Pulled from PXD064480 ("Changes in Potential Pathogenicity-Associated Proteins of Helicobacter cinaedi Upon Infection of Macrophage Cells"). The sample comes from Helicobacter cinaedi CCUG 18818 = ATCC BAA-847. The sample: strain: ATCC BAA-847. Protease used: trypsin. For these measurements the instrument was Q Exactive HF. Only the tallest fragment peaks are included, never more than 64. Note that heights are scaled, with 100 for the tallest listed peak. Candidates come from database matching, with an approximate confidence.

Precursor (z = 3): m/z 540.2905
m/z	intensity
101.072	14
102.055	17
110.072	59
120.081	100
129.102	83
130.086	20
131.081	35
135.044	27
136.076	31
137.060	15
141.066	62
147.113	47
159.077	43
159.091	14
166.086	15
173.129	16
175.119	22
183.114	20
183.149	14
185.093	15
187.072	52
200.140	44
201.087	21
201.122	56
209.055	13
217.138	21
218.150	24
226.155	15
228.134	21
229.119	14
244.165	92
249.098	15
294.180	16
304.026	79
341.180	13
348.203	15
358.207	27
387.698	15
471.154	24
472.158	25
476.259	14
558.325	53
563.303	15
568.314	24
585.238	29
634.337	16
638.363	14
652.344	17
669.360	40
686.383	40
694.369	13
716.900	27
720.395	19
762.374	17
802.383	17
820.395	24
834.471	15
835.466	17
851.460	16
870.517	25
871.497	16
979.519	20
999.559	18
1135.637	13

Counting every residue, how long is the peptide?
Residues: 15.

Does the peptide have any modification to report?
None.

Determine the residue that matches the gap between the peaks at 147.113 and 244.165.
Gap 97.052: proline (P), residue mass 97.053.

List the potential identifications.
1) ADSPLHQALQSLNPK [confident, 99%]

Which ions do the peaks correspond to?
mz,ion
147.113,y1
244.165,y2
358.207,y3
558.325,y5
686.383,y6
568.314,y10++
716.900,y13++
187.072,b2
820.395,b8
129.102,y1-H2O
130.086,y1-NH3
226.155,y2-H2O
341.180,y3-NH3
669.360,y6-NH3
802.383,b8-H2O
159.077,a2
348.203,int PLH
476.259,int PLHQ
101.072,immonium Q
110.072,immonium H

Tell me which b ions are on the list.
b2 and b8.

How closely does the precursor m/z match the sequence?
+1.4 ppm, based on a calculated m/z of 540.2898.

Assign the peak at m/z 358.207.
The ion at m/z 358.207 is y3, corresponding to the last 3 residues (NPK), charge 1+.